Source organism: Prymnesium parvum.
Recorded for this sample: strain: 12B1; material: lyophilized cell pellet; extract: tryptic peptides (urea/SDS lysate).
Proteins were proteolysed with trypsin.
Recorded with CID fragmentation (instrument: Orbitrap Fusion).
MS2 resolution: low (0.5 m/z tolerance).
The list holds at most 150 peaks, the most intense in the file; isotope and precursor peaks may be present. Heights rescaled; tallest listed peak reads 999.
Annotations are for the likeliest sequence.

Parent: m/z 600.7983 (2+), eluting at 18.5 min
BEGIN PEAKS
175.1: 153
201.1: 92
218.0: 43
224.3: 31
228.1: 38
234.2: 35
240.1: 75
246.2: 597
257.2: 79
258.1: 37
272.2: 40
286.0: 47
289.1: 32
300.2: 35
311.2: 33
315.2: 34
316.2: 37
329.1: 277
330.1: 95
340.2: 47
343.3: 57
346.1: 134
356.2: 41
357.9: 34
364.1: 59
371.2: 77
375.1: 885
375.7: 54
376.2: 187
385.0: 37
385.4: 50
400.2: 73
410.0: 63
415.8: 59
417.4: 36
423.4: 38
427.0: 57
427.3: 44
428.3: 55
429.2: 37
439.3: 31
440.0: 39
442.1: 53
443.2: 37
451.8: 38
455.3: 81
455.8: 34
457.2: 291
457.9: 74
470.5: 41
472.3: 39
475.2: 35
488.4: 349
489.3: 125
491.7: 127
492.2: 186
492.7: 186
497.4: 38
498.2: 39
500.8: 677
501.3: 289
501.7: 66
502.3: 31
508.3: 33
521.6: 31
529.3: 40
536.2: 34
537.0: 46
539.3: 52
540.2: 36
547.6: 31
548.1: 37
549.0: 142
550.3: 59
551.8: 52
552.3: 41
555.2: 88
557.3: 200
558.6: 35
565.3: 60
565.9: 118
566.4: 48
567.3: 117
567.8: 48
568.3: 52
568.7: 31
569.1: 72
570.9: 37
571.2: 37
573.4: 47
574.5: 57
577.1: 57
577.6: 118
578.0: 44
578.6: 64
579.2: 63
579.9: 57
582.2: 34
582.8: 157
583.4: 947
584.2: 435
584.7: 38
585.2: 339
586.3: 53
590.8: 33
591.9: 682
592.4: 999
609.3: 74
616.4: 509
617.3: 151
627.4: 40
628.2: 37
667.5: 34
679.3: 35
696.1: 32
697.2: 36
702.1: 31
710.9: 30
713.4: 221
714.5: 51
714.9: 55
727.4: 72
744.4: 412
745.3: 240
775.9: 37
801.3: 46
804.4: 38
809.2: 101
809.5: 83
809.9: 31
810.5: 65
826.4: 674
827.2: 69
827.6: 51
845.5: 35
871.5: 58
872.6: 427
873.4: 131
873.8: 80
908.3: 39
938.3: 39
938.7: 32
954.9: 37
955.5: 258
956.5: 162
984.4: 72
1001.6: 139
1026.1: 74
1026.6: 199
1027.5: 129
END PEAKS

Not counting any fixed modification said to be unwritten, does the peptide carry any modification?
No, nothing to report.

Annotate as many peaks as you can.
y1 (175.1) | y2 (246.2) | y3 (375.1) | y4 (488.4) | y5 (616.4) | y6 (744.4) | y7 (872.6) | y8^2 (500.8) | b2 (201.1) | b3 (329.1) | b4 (457.2) | b6 (713.4) | b7 (826.4) | b8 (955.5) | b9 (1026.6) | y6-NH3 (727.4) | b3-H2O (311.2) | b4-H2O (439.3) | b5-H2O (567.3) | a5 (557.3) | prec-H2O^2 (591.9) | y4 13C (489.3) | y5 13C (617.3) | b6 13C (714.5) | y6 13C (745.3) | b7 13C (827.2) | y7 13C (873.4) | b8 13C (956.5) | b9 13C (1027.5)

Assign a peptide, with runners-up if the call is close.
AEQQQQLEAR
Chance of being right: 0.99
Next best: none found

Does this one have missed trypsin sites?
The peptide contains none.

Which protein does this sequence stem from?
UBA domain-containing protein (AB1Y20_004018, A0AB34J691), residues 332 to 341.

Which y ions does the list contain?
y1, y2, y3, y4, y5, y6, y7 and y8.